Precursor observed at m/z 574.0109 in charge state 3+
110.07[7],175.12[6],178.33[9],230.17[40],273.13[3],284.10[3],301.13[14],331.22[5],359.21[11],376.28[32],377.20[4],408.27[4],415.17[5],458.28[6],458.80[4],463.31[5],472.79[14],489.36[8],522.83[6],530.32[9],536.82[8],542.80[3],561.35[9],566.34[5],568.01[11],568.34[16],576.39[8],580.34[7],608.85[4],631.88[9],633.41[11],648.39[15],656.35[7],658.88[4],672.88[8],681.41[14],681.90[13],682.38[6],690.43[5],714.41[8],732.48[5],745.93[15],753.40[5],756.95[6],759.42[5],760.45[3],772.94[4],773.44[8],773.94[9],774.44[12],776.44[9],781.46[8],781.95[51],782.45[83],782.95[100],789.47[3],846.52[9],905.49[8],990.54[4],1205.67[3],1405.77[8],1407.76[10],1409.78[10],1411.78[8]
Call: [TMT6plex]-EVK[TMT6plex]EQSGQK[TMT6plex] - 99%
PTMs: a TMT 6/10/11-plex tag on the N-terminus, a TMT 6/10/11-plex tag on K3 and a TMT 6/10/11-plex tag on K9 | Monoisotopic mass: 1719.0135 Da | Error: -1.5 ppm | Backbone bonds with an ion: 8 of 8 | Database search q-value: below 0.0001 | Protein match: Treacle protein (TCOF1, Q13428) | Taxon: Homo sapiens | Residues whose order the peaks leave open: none
Peak identities:
230.17 cleaved tag
331.22 a1
359.21 b1
376.28 y1
408.27 b3(2+)
458.28 b2
472.79 b4(2+)
536.82 b5(2+)
561.35 y3
568.01 prec-H2O(3+)
568.34 prec-NH3(3+)
580.34 b6(2+)
608.85 b7(2+)
631.88 y7(2+)
648.39 y4
672.88 b8(2+)
681.41 y8(2+)
759.42 y5-NH3
776.44 y5
905.49 y6

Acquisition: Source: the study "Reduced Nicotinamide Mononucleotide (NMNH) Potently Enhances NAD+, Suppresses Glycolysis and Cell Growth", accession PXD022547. The sample was obtained from Homo sapiens. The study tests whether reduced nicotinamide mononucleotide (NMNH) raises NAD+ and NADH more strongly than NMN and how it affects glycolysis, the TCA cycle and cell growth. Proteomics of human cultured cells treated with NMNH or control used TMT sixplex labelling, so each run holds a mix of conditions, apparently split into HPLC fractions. Sample conditions: material: cultured cells. Enzymatic digestion was performed using trypsin. The instrument was Orbitrap Fusion Lumos, and the fragmentation method was HCD.